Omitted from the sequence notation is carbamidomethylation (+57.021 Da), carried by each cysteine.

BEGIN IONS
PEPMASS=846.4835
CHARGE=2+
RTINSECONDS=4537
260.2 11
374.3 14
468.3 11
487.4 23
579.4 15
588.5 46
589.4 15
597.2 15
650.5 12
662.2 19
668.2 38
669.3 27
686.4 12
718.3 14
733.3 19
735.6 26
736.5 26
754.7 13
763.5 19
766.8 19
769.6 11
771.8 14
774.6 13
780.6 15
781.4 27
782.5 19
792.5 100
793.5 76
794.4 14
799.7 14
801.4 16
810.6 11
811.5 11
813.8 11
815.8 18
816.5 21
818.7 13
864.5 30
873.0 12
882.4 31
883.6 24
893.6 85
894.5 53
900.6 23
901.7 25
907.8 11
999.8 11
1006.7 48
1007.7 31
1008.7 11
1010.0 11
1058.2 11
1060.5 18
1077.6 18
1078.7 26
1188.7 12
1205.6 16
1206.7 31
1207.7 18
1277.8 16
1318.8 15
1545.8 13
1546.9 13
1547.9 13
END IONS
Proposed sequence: TISLAEALTGFTLNIK
P(correct): 0.99
Elemental formula: C77H130N18O24 | Calculated mass: 1690.9505 Da | Precursor mass error: +1.1 ppm | Matched intensity: 46% | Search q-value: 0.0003 | Protein's organism: Trypanosoma cruzi | Order taken from the database: T1-L4, I15-K16
Fragment matches: 260.2 y2, 374.3 y3, 487.4 y4, 588.5 y5, 735.6 y6, 792.5 y7, 893.6 y8, 1006.7 y9, 1077.6 y10, 1206.7 y11, 1277.8 y12, 686.4 b7, 900.6 b9, 1205.6 b12, 1318.8 b13, 774.6 y7-H2O, 468.3 b5-H2O, 781.4 b8-H2O, 589.4 y5 isotope, 894.5 y8 isotope, 1007.7 y9 isotope, 1207.7 y11 isotope

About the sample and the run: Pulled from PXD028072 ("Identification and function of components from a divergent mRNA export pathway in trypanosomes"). This sample is of Trypanosoma cruzi Dm28c origin. Recorded for this sample: strain: Dm28c; genotype: wild type. Proteins were digested with trypsin. Mass spectrometer: LTQ Orbitrap XL ETD. Fragment masses are of low resolution, good to about 0.5 m/z.